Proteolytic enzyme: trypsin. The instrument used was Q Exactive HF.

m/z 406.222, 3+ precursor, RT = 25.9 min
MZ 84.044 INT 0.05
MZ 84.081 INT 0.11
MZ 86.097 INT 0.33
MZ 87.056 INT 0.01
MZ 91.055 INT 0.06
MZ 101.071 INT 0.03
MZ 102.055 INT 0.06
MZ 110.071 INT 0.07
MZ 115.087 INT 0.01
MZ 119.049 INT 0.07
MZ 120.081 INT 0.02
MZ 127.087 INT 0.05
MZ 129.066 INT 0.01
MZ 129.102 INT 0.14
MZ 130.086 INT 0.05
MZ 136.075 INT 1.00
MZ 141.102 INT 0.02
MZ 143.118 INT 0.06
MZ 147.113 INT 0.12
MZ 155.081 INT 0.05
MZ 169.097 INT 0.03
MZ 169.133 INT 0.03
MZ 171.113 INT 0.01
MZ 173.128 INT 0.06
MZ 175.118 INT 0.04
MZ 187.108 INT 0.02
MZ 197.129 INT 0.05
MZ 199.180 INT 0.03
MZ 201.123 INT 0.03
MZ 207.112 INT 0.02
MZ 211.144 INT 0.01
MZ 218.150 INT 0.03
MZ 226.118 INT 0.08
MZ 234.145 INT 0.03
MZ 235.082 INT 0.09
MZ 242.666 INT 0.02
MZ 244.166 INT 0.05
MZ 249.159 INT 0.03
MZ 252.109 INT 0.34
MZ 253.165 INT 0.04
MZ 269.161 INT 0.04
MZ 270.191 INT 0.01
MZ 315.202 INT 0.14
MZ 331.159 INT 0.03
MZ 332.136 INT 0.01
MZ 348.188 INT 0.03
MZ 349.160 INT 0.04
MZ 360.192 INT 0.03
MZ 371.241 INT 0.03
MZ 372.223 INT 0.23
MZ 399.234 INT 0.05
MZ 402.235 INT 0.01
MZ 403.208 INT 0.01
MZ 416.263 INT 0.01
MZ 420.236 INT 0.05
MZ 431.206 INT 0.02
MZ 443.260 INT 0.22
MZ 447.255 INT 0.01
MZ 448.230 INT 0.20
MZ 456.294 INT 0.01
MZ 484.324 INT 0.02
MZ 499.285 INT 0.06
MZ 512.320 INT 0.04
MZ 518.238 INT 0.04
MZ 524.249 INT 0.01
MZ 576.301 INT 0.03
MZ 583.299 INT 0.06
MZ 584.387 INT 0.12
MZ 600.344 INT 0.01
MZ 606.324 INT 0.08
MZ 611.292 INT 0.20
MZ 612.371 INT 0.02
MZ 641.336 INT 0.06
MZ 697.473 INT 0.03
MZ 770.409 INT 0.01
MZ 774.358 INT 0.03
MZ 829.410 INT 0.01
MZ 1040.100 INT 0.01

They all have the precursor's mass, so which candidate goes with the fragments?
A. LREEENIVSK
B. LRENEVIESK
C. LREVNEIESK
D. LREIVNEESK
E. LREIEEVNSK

E, namely LREIEEVNSK. Matching the b and y ions to the spectrum gives 4 for A, 4 for B, 4 for C, 5 for D and 9 for E.

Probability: 0.99
Peak assignments: 84.044 imm(E-H2O) | 84.081 imm(K-NH3) | 86.097 imm(L/I) | 87.056 imm(N) | 102.055 imm(E) | 127.087 b2-NH3^2+ | 129.102 y1-H2O | 130.086 y1-NH3 | 147.113 y1 | 234.145 y2 | 253.165 b2-NH3 | 270.191 b2 | 331.159 y3-NH3 | 348.188 y3 | 371.241 a3 | 399.234 b3 | 447.255 y4 | 484.324 a4 | 512.320 b4 | 576.301 y5 | 770.409 b6
Probably mixed in: NHPVYYAGPAK (3+, m/z 406.21): 218.150 y2 | 252.109 b2 | 315.202 y3 | 349.160 b3 | 372.223 y4 | 443.260 y5 | 448.230 b4 | 606.324 y6 | 611.292 b5 | 774.358 b6